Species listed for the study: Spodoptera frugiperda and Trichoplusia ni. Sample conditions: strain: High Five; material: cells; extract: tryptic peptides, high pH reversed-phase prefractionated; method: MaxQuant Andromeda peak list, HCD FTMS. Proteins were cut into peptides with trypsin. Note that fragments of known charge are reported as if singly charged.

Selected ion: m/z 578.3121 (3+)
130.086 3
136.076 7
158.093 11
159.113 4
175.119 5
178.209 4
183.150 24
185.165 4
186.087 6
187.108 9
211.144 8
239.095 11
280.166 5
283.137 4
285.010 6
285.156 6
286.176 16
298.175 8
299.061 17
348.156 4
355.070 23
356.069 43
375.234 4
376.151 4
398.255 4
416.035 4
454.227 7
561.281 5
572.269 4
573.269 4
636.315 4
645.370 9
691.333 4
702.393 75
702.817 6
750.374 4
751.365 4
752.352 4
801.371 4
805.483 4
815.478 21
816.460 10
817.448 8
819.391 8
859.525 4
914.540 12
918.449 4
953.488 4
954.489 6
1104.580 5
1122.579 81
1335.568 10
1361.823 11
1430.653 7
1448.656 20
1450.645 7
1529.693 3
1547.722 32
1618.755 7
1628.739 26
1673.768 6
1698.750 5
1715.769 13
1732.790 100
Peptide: TTYPDIQVIGGNVVTR
Posterior probability: 90%
PTMs: none
Molecular formula: C76H125N21O25
Calculated monoisotopic mass: 1731.9155 Da
Precursor error: -0.6 ppm
Backbone bonds with an ion: 7 of 15
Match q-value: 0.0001
Measured neutral mass: 1731.914 Da
Stretches of unproven order: T1-I6, G11-V13, V14-T15
Explained peaks:
130.086 3 none
136.076 7 Y immonium
158.093 11 y1-NH3
159.113 4 none
175.119 5 y1
178.209 4 none
183.150 24 none
185.165 4 none
186.087 6 none
187.108 9 none
211.144 8 none
239.095 11 none
280.166 5 none
283.137 4 none
285.010 6 none
285.156 6 none
286.176 16 none
298.175 8 none
299.061 17 none
348.156 4 b3-H2O
355.070 23 none
356.069 43 none
375.234 4 y3
376.151 4 int. YPD
398.255 4 none
416.035 4 none
454.227 7 none
561.281 5 none
572.269 4 none
573.269 4 none
636.315 4 none
645.370 9 y6
691.333 4 b6
702.393 75 y7
702.817 6 none
750.374 4 none
751.365 4 none
752.352 4 none
801.371 4 b7-H2O
805.483 4 none
815.478 21 y8
816.460 10 none
817.448 8 none
819.391 8 b7
859.525 4 none
914.540 12 y9
918.449 4 b8
953.488 4 none
954.489 6 none
1104.580 5 none
1122.579 81 none
1335.568 10 none
1361.823 11 none
1430.653 7 none
1448.656 20 none
1450.645 7 none
1529.693 3 none
1547.722 32 none
1618.755 7 none
1628.739 26 none
1673.768 6 none
1698.750 5 none
1715.769 13 none
1732.790 100 none